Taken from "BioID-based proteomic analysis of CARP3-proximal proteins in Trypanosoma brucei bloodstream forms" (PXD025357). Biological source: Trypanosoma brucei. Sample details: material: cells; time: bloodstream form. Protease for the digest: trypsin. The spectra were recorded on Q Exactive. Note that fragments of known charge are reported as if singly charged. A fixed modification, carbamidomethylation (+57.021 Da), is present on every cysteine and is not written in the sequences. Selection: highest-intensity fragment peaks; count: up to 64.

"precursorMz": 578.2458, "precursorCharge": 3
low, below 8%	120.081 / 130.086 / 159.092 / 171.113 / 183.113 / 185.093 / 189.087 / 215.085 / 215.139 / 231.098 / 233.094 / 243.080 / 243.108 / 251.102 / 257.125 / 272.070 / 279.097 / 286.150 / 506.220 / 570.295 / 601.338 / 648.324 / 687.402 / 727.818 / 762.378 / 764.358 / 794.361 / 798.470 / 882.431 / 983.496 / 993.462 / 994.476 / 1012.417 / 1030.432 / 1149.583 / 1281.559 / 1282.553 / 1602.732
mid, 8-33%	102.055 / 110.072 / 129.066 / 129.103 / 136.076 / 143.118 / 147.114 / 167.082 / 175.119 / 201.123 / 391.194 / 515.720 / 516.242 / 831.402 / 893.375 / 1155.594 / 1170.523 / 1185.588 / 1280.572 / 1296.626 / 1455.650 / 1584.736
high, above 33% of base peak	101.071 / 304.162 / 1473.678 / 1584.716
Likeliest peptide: EMEEALHSNWDSER - 90%
Modified residues: none; Monoisotopic mass: 1731.7159 Da; Precursor error: -0.2 ppm; Intensity explained: 30%; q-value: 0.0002; Protein match: Chaperone protein DNAJ, putative (Tb09.211.3680, Q38DE1); Residues: 413-426; Species: Trypanosoma brucei; Measured neutral mass: 1731.716 Da; Order taken from the database: E1-L6, S8-W10
Assigned peaks:
102.055,a1
110.072,immonium H
159.092,immonium W
175.119,y1
233.094,a2
243.080,b2-H2O
286.150,y2-H2O
304.162,y2
391.194,y3
506.220,y4
515.720,y8^2
727.818,y12-H2O^2
893.375,y7
1012.417,y8-H2O
1030.432,y8